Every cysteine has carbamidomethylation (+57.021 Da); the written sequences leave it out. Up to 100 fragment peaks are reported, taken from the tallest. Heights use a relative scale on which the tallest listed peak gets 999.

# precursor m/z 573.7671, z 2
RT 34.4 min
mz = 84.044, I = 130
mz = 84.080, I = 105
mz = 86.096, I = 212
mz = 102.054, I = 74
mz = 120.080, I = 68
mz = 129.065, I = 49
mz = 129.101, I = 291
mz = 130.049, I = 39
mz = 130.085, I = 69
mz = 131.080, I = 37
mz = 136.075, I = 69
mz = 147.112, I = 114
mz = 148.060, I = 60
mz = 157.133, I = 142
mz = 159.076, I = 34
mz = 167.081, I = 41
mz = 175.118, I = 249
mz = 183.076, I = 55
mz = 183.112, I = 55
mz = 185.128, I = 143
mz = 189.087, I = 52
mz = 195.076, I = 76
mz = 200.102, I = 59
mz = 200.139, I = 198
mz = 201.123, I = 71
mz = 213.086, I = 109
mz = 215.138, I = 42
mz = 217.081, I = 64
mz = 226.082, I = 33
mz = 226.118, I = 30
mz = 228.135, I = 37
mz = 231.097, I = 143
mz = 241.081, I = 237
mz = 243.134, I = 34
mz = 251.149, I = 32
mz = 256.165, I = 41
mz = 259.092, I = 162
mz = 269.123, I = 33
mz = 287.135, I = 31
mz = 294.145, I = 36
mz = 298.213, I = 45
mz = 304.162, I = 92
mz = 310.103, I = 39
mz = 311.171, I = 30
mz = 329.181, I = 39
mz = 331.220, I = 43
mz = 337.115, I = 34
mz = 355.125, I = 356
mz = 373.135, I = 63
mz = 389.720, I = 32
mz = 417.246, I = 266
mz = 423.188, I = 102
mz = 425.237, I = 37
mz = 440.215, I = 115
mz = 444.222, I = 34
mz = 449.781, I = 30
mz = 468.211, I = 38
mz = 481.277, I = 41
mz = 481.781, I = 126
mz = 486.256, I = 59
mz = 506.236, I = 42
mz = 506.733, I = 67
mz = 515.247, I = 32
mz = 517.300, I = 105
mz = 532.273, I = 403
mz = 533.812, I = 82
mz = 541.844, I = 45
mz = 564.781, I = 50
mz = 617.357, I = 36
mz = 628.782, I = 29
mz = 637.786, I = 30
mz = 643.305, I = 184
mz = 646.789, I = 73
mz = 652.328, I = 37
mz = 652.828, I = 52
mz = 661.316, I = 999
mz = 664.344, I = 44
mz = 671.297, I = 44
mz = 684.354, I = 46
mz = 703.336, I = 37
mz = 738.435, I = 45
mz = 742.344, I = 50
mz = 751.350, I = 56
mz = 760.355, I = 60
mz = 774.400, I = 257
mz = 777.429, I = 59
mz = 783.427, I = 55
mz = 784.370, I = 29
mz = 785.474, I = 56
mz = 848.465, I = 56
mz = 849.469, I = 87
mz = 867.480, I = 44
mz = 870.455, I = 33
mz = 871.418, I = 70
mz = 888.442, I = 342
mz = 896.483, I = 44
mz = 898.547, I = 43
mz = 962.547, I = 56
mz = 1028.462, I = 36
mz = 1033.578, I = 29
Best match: EENIEDIER (0.99)
Mods: none | Calculated monoisotopic mass: 1145.5200 Da | Explained intensity: 51% | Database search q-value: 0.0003 | From protein: glutamate synthase (ferredoxin) (KIW84_032656, A0A9D4XTP6) | Position in protein: 237-245 | Taxon: Pisum sativum | Precursor neutral mass: 1145.520 Da | Order taken from the database: none
Assignments: 84.044 = immonium E-H2O, 86.096 = immonium L/I, 102.054 = a1, 175.118 = y1, 200.139 = int NI-CO, 215.138 = int IE-CO, 228.135 = int NI, 231.097 = a2, 241.081 = b2-H2O, 243.134 = int IE, 259.092 = b2, 287.135 = y2-NH3, 304.162 = y2, 355.125 = b3-H2O, 373.135 = b3, 417.246 = y3, 468.211 = b4-H2O, 515.247 = y4-NH3, 532.273 = y4, 643.305 = y5-H2O, 661.316 = y5, 774.400 = y6, 871.418 = y7-NH3, 888.442 = y7

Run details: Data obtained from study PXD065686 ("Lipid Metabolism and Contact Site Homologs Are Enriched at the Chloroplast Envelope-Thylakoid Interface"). Sample origin: Lathyrus oleraceus. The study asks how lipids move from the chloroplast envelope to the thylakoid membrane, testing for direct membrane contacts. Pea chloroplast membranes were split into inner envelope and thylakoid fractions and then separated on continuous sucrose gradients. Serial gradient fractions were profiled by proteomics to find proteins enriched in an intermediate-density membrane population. The protease used was trypsin. For these measurements the instrument was Orbitrap Eclipse.